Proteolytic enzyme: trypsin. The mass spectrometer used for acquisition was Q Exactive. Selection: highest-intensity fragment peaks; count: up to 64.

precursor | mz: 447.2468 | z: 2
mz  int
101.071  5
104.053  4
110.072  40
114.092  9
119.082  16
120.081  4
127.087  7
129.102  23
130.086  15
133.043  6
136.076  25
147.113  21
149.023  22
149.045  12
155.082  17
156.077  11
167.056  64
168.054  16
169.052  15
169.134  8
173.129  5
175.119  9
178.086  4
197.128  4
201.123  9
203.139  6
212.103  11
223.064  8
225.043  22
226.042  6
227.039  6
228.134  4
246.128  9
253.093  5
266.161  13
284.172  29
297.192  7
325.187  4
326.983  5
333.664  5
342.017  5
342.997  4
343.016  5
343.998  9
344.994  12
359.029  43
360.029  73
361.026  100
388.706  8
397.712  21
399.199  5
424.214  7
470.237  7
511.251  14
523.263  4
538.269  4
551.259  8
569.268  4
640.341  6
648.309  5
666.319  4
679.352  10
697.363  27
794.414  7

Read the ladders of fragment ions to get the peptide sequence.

Precursor m/z 447.2468 at 2+ works out to 892.479 Da neutral mass.

Starting from water plus a proton (19.018), the y series reads from the C-terminus:
y1 147.113: +128.095 = K
y2 284.172: +137.059 = H
y3 399.199: +115.027 = D
y4 470.237: +71.038 = A
y6 640.341: +170.104 = tentatively A + V, or G + L/I, order unknown
y7 697.363: +57.022 = G
y8 794.414: +97.051 = P
Gap from the last y ion to MH+: 99.07 = V

From these steps alone: VPG[170.104]ADHK.

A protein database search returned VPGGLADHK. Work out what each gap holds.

The gap of 170.104 is GL, calculated 170.106.
Its calculated mass is 892.477 Da, and the precursor gives 892.479.

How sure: 99%
Annotated peaks: imm H = 110.072 | y1-H2O = 129.102 | y1-NH3 = 130.086 | y1 = 147.113 | a2 = 169.134 | b2 = 197.128 | internal PGG = 212.103 | internal GGL = 228.134 | y2-H2O = 266.161 | y2 = 284.172 | internal PGGL = 325.187 | y8-H2O^2+ = 388.706 | y8^2+ = 397.712 | y3 = 399.199 | y4 = 470.237 | internal PGGLAD = 511.251 | y6 = 640.341 | y7-H2O = 679.352 | y7 = 697.363 | y8 = 794.414